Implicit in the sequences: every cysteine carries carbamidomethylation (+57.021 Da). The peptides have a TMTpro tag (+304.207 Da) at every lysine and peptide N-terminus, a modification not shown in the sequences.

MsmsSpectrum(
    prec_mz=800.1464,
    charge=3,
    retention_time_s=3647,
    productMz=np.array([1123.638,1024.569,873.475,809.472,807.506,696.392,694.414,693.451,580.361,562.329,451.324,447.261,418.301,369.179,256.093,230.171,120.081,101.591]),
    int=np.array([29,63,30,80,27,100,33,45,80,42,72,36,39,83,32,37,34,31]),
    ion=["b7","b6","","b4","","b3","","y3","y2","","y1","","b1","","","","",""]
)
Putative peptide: IYDITNVLEGIGLIEK
Certainty: 99%
Mods: only the fixed ones
Elemental formula: C98[13C]14H186N20[15N]4O32
Monoisotopic mass: 2397.4016 Da
Precursor mass error: +6.6 ppm
Cleavages seen: 8 of 15
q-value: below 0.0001
Neutral mass: 2397.417 Da
Order taken from the database: Y2-D3, T5-N6, L8-L13

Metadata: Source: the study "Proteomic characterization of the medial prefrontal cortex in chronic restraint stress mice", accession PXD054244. Species sampled: Mus musculus. The sample: material: medial prefrontal cortex. Peptides were generated by digestion with trypsin. Instrument of acquisition: Orbitrap Fusion Lumos.